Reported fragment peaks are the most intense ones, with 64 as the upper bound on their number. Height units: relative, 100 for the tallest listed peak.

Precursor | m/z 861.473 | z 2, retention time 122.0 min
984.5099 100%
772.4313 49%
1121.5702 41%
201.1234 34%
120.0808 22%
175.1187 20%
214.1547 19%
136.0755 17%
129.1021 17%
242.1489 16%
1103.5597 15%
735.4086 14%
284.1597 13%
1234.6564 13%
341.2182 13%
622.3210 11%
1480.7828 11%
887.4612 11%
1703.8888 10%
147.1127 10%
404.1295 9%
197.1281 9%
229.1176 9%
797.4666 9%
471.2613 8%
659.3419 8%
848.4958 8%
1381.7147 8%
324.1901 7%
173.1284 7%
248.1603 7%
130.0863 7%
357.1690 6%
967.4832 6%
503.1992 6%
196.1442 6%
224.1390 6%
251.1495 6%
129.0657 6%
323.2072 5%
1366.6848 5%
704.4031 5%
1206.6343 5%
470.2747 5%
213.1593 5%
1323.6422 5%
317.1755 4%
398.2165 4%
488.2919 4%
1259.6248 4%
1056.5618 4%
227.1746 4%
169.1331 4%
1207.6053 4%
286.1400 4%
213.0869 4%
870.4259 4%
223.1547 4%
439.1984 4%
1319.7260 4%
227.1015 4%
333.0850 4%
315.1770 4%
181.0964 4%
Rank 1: QIVFLHPDLGIGGAER
Est. probability: 99%
Mods: none
Molecular formula: C78H124N22O22
Bonds covered: 9 of 15
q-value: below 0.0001
Protein match: Alpha-1,3/1,6-mannosyltransferase ALG2 (G4VG79)
Taxon: Schistosoma mansoni
Peak labels:
  175.1187 y1
  659.3419 y7
  772.4313 y8
  887.4612 y9
  984.5099 y10
  1121.5702 y11
  1234.6564 y12
  1381.7147 y13
  1480.7828 y14
  242.1489 b2
  341.2182 b3
  488.2919 b4
  870.4259 y9-NH3
  967.4832 y10-NH3
  1103.5597 y11-H2O
  224.1390 b2-H2O
  323.2072 b3-H2O
  324.1901 b3-NH3
  470.2747 b4-H2O
  471.2613 b4-NH3
  214.1547 a2
  129.0657 internal-GA
  201.1234 internal-DL-CO
  213.0869 internal-PD
  213.1593 internal-IV
  223.1547 internal-LH-CO
  229.1176 internal-DL
  251.1495 internal-LH
  286.1400 internal-DLG
  398.2165 internal-FLH
  120.0808 Imm-F

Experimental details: This sample is of Schistosoma mansoni origin. Sample details: material: male head; time: adult, 45 days after mouse infection; sex: male. Digestion: trypsin.